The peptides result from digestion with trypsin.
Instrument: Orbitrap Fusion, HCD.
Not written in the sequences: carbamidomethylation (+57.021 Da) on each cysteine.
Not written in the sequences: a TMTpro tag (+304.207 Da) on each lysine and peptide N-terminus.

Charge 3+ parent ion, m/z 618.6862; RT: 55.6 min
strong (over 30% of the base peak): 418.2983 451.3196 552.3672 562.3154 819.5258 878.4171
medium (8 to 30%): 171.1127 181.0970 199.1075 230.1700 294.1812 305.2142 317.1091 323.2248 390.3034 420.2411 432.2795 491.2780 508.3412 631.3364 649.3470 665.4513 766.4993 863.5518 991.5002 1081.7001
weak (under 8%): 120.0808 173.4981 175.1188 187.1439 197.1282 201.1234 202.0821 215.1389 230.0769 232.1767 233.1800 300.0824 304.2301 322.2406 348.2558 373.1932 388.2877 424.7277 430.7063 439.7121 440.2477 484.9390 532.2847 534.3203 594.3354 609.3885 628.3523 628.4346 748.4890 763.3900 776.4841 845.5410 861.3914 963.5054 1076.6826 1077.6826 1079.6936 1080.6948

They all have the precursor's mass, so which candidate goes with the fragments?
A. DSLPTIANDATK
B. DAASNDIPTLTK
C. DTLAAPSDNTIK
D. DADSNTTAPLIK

DAASNDIPTLTK, labeled B. Match counts for b and y ions: 3 for A, 13 for B, 4 for C and 3 for D.

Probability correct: 99%
Fragment assignments: internal PT-CO (171.1127) | internal PT-H2O (181.0970) | internal TL-CO (187.1439) | internal TL-H2O (197.1282) | internal PT (199.1075) | internal SN (202.0821) | internal TL (215.1389) | internal ND (230.0769) | cleaved tag (305.2142) | internal SND (317.1091) | b1 (420.2411) | y5++ (432.2795) | y1 (451.3196) | b2 (491.2780) | a3 (534.3203) | y2 (552.3672) | b3 (562.3154) | b4-H2O (631.3364) | b4 (649.3470) | y3 (665.4513) | y4-H2O (748.4890) | b5 (763.3900) | y4 (766.4993) | y5-H2O (845.5410) | b6-NH3 (861.3914) | y5 (863.5518) | b6 (878.4171) | a7 (963.5054) | b7 (991.5002)